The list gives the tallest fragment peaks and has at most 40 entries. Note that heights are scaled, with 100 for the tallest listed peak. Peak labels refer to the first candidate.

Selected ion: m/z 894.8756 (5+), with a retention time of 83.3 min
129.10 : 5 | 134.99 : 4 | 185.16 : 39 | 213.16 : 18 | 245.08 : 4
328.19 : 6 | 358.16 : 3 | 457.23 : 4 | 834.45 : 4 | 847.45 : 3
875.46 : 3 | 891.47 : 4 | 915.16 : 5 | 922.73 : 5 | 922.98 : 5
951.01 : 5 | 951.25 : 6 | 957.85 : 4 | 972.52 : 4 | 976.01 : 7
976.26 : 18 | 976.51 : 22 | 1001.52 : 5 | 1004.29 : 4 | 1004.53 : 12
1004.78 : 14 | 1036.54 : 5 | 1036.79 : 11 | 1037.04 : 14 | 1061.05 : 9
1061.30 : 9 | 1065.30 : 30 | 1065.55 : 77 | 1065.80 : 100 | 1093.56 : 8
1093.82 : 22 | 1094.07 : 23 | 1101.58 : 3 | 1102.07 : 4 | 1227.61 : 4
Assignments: 847.45 y7; 976.51 y8; 1227.61 y10; 972.52 y16++; 1037.04 y17++; 1101.58 y18++; 213.16 b2; 328.19 b3; 457.23 b4; 185.16 a2; 891.47 precursor-NH3^5; 358.16 int. LDE
Proposed peptide: VLDELTLARTDLEMQIEGLKEELAYLKKNHEEEISTLR
Estimated confidence: tentative, 60%
Close rivals: none

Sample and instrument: The origin of the sample is Homo sapiens. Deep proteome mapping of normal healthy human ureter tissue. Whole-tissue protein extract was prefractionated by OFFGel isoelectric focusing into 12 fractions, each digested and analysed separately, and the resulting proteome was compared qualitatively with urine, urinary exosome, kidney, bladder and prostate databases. The sample: run type: fraction series; material: ureter tissue; clinical group: healthy; extract: whole tissue protein extract, OFFGel isoelectric focusing prefractionation, tryptic digest; method: Q Exactive, 120 min reversed-phase gradient, DDA; fraction: OFFGel fraction 3. Enzymatic digestion was performed using trypsin. Ion dissociation was performed by HCD.